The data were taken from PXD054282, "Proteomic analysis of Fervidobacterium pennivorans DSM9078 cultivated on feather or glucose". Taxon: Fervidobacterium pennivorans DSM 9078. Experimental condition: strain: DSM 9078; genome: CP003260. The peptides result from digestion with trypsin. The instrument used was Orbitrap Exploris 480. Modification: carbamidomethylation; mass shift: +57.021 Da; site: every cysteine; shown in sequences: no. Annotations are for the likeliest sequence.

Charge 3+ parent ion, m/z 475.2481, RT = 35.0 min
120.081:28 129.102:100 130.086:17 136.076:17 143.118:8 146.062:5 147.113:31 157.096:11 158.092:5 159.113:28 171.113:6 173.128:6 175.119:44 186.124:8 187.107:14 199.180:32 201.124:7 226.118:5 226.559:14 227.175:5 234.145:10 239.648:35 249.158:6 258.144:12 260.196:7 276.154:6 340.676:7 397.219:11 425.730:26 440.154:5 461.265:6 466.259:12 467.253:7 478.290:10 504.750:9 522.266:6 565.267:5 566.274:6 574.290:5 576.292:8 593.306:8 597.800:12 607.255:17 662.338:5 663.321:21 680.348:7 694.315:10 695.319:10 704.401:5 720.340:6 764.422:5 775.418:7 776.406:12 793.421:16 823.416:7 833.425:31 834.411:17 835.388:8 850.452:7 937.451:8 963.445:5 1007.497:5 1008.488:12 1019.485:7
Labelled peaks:
147.113	y1 +K
276.154	y2 +E
607.255	y5 +SDE
720.340	y6 +L
833.425	y7 +L
1019.485	y9 +EG
574.290	y10++ +K
704.401	b6
129.102	y1-H2O
130.086	y1-NH3
258.144	y2-H2O
566.274	b10-NH3++
249.158	a2
136.076	imm. Y
Possible peptides:
  LYKEGLLSDEEK, 0.99
Chemical formula: C63H102N14O23
Calculated monoisotopic mass: 1422.7242 Da
Mass error: -1.2 ppm
Matched intensity: 32%
Cleavages seen: 7 of 11
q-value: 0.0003
Neutral mass: 1422.722 Da
Stretches of unproven order: L1-Y2, E4-G5, S8-E10